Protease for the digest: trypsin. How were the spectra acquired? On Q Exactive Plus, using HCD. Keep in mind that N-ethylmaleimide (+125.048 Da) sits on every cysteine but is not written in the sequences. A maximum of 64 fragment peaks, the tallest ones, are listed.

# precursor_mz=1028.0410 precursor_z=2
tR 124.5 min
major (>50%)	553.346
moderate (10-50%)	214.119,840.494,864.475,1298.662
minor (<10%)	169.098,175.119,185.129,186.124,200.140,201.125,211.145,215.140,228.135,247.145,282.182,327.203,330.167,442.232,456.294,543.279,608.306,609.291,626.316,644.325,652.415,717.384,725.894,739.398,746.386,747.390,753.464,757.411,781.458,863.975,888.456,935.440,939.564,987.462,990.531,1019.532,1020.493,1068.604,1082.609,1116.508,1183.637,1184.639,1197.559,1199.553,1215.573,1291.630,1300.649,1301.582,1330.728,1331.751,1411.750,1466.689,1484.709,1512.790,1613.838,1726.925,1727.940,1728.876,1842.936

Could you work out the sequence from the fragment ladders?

The uncharged mass of the precursor at m/z 1028.0410 (2+) is 2054.067 Da.

With water plus a proton (19.018) as the starting point, the y ladder from the C-terminus reads:
y1 175.119: +156.101 = R
y ion 456.294: +281.175 = an unresolved gap
y ion 553.346: +97.052 = P
y ion 652.415: +99.069 = V
y ion 753.464: +101.049 = T
y ion 840.494: +87.030 = S
y ion 939.564: +99.070 = V
y ion 1068.604: +129.040 = E
y ion 1183.637: +115.033 = perhaps D
y ion 1298.662: +115.025 = D
y ion 1411.750: +113.088 = L/I
y ion 1512.790: +101.040 = T
y ion 1613.838: +101.048 = T
y ion 1728.876: +115.038 = D
Subtract the last y ion from the whole peptide (MH+): 326.20 = an unresolved gap

Series: b; read from: N-terminus; start: a proton (1.007):
b2 214.119: +213.112 = a mass that would fit G + R, or N + V
b3 327.203: +113.084 = L/I
b4 442.232: +115.029 = D
b5 543.279: +101.047 = T
b6 644.325: +101.046 = T
b7 757.411: +113.086 = L/I
b9 987.462: +230.051 = perhaps D + D
b10 1116.508: +129.046 = E
b11 1215.573: +99.065 = V

Combined: [gap 213.112]LDTTLD[gap 115.033]EVSTVP[gap 281.175]R. These steps give only the mass of each gap. L is written for L/I.

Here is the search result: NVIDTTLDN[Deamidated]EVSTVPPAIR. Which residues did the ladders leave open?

NV accounts for the 213.112 gap (calc. 213.111).
N[Deamidated] accounts for the 115.033 gap (calc. 115.027).
PAI accounts for the 281.175 gap (calc. 281.174).
Calculated mass 2054.053 Da; observed 2054.067 Da.

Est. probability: 99%
What each peak is: [(553.35, "y5+"), (840.49, "y8+"), (214.12, "b2+"), (1298.66, "y12+"), (1728.88, "y16+"), (186.12, "a2+"), (327.20, "b3+"), (1411.75, "y13+"), (1512.79, "y14+"), (939.56, "y9+"), (175.12, "y1+"), (652.42, "y6+"), (1215.57, "b11+"), (456.29, "y4+"), (1184.64, "y11+ 13C"), (1183.64, "y11+"), (1484.71, "b14-H2O+"), (753.46, "y7+"), (1613.84, "y15+"), (442.23, "b4+"), (1116.51, "b10+"), (987.46, "b9+"), (185.13, "AI internal"), (626.32, "b6-H2O+"), (1068.60, "y10+"), (644.33, "b6+"), (282.18, "PAI internal"), (543.28, "b5+"), (757.41, "b7+"), (1197.56, "b11-H2O+"), (215.14, "TL internal"), (739.40, "b7-H2O+"), (201.13, "TV internal"), (330.17, "IDT internal"), (169.10, "PA internal")]